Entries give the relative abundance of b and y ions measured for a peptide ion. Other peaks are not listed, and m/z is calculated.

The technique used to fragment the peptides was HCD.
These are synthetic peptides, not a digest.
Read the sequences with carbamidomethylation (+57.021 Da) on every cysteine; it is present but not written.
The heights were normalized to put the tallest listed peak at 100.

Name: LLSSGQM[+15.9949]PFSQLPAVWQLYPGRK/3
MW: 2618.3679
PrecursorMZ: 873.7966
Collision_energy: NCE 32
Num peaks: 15
147.113 12 y1
227.175 53 b2
314.207 10 b3
457.288 100 y4
620.352 58 y5
657.870 26 y11++
733.436 40 y6
861.494 29 y7
895.491 9 y15++
944.017 30 y16++
1017.535 29 y17++
1047.573 52 y8
1146.642 15 y9
1217.679 12 y10
1314.732 78 y11

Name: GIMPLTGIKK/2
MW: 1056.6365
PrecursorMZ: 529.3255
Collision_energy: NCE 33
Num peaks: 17
147.113 5 y1
171.113 21 b2
275.208 6 y2
302.153 3 b3
330.226 1 y6++
378.753 32 y7++
388.292 1 y3
399.206 1 b4
444.273 16 y8++
445.313 5 y4
512.290 1 b5
546.361 16 y5
613.338 3 b6
659.445 10 y6
756.498 100 y7
783.443 1 b8
887.538 21 y8

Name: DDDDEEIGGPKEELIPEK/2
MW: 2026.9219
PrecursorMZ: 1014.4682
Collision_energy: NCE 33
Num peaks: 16
147.113 12 y1
231.061 3 b2
276.155 8 y2
373.208 100 y3
461.115 6 b4
486.292 4 y4
590.158 3 b5
655.372 2 y12++
719.200 8 b6
728.419 2 y6
841.928 4 y15++
1082.609 3 y9
1196.652 9 y11
1309.736 3 y12
1429.560 4 b13
1542.644 3 b14

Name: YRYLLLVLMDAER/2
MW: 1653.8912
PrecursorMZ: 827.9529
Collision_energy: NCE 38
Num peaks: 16
175.119 82 y1
320.172 18 b2
375.199 100 y3
490.226 5 y4
621.266 6 y5
709.403 7 b5
734.350 18 y6
822.487 24 b6
833.419 25 y7
921.556 30 b7
946.503 30 y8
1034.640 14 b8
1059.587 22 y9
1172.671 8 y10
1280.707 42 b10
1335.734 21 y11

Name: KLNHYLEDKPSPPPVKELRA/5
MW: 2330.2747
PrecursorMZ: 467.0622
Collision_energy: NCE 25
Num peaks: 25
247.148 13 b4++
308.692 17 y5++
328.679 11 b5++
359.240 14 y3
385.221 9 b6++
397.568 47 y11+++
440.266 10 y12+++
442.566 10 b11+++
449.743 7 b7++
474.917 23 b12+++
478.609 15 y13+++
488.283 53 y4
493.288 34 b4
503.806 50 y9++
507.268 48 b13+++
521.623 30 y14+++
539.619 14 b14+++
547.322 26 y10++
559.317 100 y15+++
571.304 21 b9++
595.848 36 y11++
613.672 24 y16+++
616.378 27 y5
656.352 9 b5
812.499 7 y7

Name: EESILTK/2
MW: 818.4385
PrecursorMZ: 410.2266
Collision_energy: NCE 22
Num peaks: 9
147.113 16 y1
248.160 50 y2
259.092 5 b2
281.184 7 y5++
361.245 100 y3
459.209 1 b4
474.329 13 y4
561.361 50 y5
690.403 3 y6

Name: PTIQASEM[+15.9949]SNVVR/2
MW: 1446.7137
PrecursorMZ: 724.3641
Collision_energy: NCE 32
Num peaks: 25
175.119 19 y1
199.108 74 b2
274.187 10 y2
312.192 22 b3
373.256 5 y3
440.250 32 b4
469.224 1 y8++
487.299 7 y4
504.743 1 y9++
511.287 14 b5
568.772 6 y10++
574.331 17 y5
598.320 3 b6
625.314 7 y11++
675.838 1 y12++
721.366 16 y6
727.362 2 b7
850.409 19 y7
937.441 74 y8
1008.478 100 y9
1075.472 1 b10
1136.536 71 y10
1174.541 2 b11
1249.620 28 y11
1350.668 15 y12

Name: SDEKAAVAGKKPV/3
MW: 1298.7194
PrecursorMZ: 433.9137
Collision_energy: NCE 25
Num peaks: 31
118.086 2 y1
203.066 32 b2
215.139 25 y2
236.168 1 y4++
264.679 22 y5++
300.197 67 y6++
301.643 8 b6++
332.109 6 b3
343.234 17 y3
349.732 19 y7++
351.177 10 b7++
385.250 26 y8++
386.695 5 b8++
415.206 1 b9++
420.769 20 y9++
460.204 4 b4
484.816 31 y10++
528.350 54 y5
531.241 11 b5
543.301 21 b11++
549.338 60 y11++
591.828 7 b12++
599.388 69 y6
602.278 100 b6
606.851 20 y12++
698.456 6 y7
701.346 49 b7
769.493 2 y8
772.384 4 b8
840.530 2 y9
957.500 2 b10

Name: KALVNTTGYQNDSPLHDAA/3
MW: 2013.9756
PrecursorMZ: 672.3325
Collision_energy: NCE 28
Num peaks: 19
200.139 8 b2
312.161 10 y6++
313.223 14 b3
412.292 35 b4
413.178 32 y4
474.761 8 b9++
526.335 15 b5
538.790 10 b10++
623.315 90 y6
627.382 16 b6
653.325 10 b12++
710.347 70 y7
728.430 29 b7
785.452 100 b8
825.374 47 y8
939.417 69 y9
948.515 75 b9
963.471 12 b18++
1076.573 23 b10

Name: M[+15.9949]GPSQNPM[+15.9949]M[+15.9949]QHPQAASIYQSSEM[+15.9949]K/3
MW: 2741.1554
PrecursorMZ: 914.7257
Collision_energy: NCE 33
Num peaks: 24
147.113 31 y1
205.064 70 b2
212.099 8 y3++
294.148 100 y2
302.117 20 b3
389.149 23 b4
423.191 20 y3
510.223 40 y4
517.208 34 b5
597.255 50 y5
631.250 35 b6
725.313 20 y6
728.343 18 y13++
871.358 12 b16++
888.377 52 y7
934.419 12 y16++
1001.461 12 y8
1056.463 42 y18++
1073.461 24 b19++
1088.493 28 y9
1113.485 18 y19++
1159.530 33 y10
1230.567 16 y11
1455.678 48 y13

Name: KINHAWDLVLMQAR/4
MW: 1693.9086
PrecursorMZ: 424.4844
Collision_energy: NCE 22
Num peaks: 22
175.119 5 y1
187.611 2 y3++
246.156 14 y2
253.131 9 y4++
309.673 11 y5++
374.215 59 y3
375.706 1 b6++
415.749 12 y7++
433.219 25 b7++
489.761 100 b8++
493.288 1 b4
505.255 71 y4
539.296 92 b9++
564.325 1 b5
566.303 1 y9++
595.838 24 b10++
618.339 40 y5
661.358 1 b11++
717.408 2 y6
865.432 4 b7
978.516 10 b8
1077.584 8 b9

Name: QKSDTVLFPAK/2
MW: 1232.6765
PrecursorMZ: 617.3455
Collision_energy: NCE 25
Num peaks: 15
147.113 17 y1
218.150 5 y2
257.161 5 b2
315.203 91 y3
344.193 2 b3
462.271 37 y4
553.316 19 y10++
575.355 30 y5
674.424 14 y6
772.420 7 b7
775.471 21 y7
890.498 14 y8
919.488 14 b8
977.530 100 y9
1087.578 4 b10

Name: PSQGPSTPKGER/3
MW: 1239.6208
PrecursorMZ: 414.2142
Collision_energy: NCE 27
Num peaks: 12
175.119 7 y1
185.092 16 b2
293.669 22 y5++
344.193 6 y6++
361.183 16 y3
436.235 20 y8++
464.746 56 y9++
528.775 22 y10++
572.291 100 y11++
586.331 32 y5
687.378 5 y6
928.485 15 y9

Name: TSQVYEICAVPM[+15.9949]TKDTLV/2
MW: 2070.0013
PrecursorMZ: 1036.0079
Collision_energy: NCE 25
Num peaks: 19
231.170 3 y2
317.146 13 b3
416.214 16 b4
575.340 4 y5
579.277 7 b5
676.388 3 y6
708.320 18 b6
821.404 15 b7
920.476 100 y8
981.435 4 b8
1019.544 10 y9
1052.472 13 b9
1090.581 7 y10
1151.540 14 b10
1250.612 24 y11
1363.696 9 y12
1492.739 7 y13
1655.802 8 y14
1754.870 4 y15